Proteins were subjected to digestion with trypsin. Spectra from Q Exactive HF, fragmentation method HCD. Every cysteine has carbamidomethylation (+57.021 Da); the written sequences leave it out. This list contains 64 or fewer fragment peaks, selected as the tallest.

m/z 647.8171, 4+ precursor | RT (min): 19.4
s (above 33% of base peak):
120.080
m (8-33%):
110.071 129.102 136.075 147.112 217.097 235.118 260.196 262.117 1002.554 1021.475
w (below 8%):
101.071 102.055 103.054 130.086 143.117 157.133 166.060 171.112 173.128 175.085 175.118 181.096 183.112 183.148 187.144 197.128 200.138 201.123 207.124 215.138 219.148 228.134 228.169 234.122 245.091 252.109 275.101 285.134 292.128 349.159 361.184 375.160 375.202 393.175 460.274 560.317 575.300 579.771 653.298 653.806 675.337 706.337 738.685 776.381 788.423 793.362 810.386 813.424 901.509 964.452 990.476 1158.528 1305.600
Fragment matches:
- imm. E, 102.055
- imm. H, 110.071
- imm. F, 120.080
- y1-H2O+, 129.102
- y1-NH3+, 130.086
- y1+, 147.112
- internal SL-CO, 173.128
- internal SL-H2O, 183.112
- internal NL-CO, 200.138
- internal SL, 201.123
- internal PH-CO, 207.124
- internal NL, 228.134
- a2+, 234.122
- internal PH, 235.118
- b2-NH3+, 245.091
- internal HN, 252.109
- y2+, 260.196
- b2+, 262.117
- internal FH, 285.134
- internal PHN, 349.159
- internal NFV, 361.184
- b3+, 375.202
- y4+, 460.274
- y5+, 575.300
- y12++, 579.771
- y13++, 653.298
- y20+++, 706.337
- y21+++, 738.685
- b7-NH3+, 793.362
- b7+, 810.386
- y10+, 964.452
- y19++, 990.476
- y11+, 1021.475
- y12+, 1158.528
- y13+, 1305.600
Ranked matches: {"FNLPHNSLNFVFHGGSGSTDAEIK": "very strong"}
Formula: C116H170N32O36
Calculated mass: 2587.2455 Da
Mass error: -2.4 ppm
Bonds covered: 13 of 23
Precursor neutral mass: 2587.239 Da
Order not shown by the fragments: F1-N2, N6-S7, L8-V11, G15-T19, A21-E22